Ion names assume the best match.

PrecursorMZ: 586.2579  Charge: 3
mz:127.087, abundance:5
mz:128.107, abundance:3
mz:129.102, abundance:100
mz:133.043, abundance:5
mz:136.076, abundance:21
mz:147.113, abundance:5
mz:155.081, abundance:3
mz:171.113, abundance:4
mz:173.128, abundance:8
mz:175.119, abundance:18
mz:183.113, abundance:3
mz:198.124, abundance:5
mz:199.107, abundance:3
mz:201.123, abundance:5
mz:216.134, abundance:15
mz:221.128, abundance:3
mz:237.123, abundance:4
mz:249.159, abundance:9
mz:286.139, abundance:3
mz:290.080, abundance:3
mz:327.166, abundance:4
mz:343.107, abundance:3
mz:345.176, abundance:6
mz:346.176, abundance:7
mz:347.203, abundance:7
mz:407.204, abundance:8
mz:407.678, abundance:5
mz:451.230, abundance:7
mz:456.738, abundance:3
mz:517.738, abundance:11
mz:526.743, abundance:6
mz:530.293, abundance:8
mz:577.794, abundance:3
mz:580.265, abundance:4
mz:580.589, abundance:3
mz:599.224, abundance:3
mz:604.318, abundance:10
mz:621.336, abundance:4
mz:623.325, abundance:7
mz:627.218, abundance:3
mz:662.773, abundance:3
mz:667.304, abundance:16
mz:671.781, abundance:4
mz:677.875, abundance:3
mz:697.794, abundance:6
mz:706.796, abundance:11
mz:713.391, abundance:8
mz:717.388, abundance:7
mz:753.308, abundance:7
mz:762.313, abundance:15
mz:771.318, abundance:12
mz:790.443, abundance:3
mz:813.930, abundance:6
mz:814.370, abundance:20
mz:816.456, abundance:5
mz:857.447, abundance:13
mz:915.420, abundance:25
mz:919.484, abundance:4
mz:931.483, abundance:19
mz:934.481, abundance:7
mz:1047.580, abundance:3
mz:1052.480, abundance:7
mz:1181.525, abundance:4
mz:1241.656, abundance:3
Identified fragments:
ion	m/z
y1 +R	175.119
y3 +FE	451.230
y5 +SE	667.304
y6 +F	814.370
y7 +T	915.420
y8 +H	1052.480
y8^2	526.743
y9 +E	1181.525
y11^2 +AC[Carbamidomethyl]	706.796
y12^2 +E	771.318
b2 +SK	216.134
b3 +E	345.176
y8-H2O^2	517.738
y10-NH3^2	662.773
y11-H2O^2	697.794
y12-H2O^2	762.313
b2-H2O	198.124
b2-NH3	199.107
b3-H2O	327.166
immonium C(cam)	133.043
Possible sequences:
1. SKEAC[Carbamidomethyl]EHTFSEFER (99%)
Monoisotopic mass: 1755.7522 Da | Neutral mass: 1755.752 Da | Residues the ladder does not order: S1-K2, A4-C5, S10-E11, F12-E13

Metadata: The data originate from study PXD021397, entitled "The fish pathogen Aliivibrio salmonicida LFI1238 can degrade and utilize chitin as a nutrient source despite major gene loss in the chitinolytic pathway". Sample organism: Aliivibrio salmonicida LFI1238. Cultures in minimal medium with 1% beta-chitin harvested at mid-exponential phase; supernatant, pellet and chitin-bound fractions; BugBuster lysis, TCA precipitation, short SDS-gel cleanup, in-gel trypsin digestion, C18 ZipTip; label-free LC-MS/MS on Q Exactive. Conditions of this sample: strain: LFI1238; medium: minimal medium with 1% beta-chitin as sole carbon source; time: mid-exponential phase. Proteins were digested with trypsin. The peptide ions were fragmented by HCD; the mass spectrometer was Q Exactive.